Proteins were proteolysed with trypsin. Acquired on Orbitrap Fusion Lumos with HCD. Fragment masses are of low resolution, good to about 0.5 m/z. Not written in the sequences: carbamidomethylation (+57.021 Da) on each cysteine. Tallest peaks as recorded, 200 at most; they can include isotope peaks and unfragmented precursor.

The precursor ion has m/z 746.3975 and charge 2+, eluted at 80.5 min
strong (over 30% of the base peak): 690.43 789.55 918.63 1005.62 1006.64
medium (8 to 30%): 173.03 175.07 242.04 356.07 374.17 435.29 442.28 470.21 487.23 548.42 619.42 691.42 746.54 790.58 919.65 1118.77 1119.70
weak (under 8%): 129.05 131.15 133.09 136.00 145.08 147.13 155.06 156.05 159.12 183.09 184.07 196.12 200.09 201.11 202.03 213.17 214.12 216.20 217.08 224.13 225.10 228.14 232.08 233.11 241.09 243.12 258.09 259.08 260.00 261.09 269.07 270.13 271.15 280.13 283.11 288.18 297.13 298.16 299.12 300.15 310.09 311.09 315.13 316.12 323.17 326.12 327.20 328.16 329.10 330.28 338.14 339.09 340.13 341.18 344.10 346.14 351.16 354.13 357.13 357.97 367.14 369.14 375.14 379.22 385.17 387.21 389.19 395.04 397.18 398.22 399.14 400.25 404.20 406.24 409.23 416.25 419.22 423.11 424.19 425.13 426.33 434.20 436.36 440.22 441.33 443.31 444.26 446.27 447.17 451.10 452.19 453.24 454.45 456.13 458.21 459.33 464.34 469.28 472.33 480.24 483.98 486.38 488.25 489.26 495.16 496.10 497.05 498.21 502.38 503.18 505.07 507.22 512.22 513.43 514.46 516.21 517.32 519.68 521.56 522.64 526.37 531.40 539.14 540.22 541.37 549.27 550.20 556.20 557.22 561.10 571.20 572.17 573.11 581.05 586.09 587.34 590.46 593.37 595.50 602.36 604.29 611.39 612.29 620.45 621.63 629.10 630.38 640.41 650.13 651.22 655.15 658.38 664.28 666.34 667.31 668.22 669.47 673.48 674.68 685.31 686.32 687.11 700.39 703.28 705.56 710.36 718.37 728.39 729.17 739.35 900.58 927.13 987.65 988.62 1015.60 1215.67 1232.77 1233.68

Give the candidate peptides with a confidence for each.
  DGSNLSEVAALFLR (prob. 0.99)

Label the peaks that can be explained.
ion	m/z
y9	1005.62
y9 iso1	1006.64
y6	690.43
y8	918.63
y7	789.55
y10	1118.77
y6 iso1	691.42
y3	435.29
y5	619.42
y8 iso1	919.65
b5	487.23
b4-H2O	356.07
y7 iso1	790.58
b3-H2O	242.04
y10 iso1	1119.70
y4	548.42
y1	175.07
b2	173.03
b4	374.17
b5-NH3	470.21
y5 iso1	620.45
y11	1232.77
y2	288.18
y9-NH3	988.62
b5 iso1	488.25
b5-H2O	469.28
b6-NH3	557.22
y8-H2O	900.58
b7-H2O	685.31
y3 iso1	436.36
y4-NH3	531.40
y11 iso1	1233.68
b4 iso1	375.14
b2-H2O	155.06
a2	145.08
a4	346.14
a3	232.08
y6-NH3	673.48
y4 iso1	549.27

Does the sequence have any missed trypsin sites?
Count: 0.

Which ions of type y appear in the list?
y1, y2, y3, y4, y5, y6, y7, y8, y9, y10 and y11.

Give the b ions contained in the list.
b2, b4 and b5.

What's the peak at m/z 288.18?
m/z: 288.18 | Ion: y2 | Description: the last 2 residues (LR), charge 1+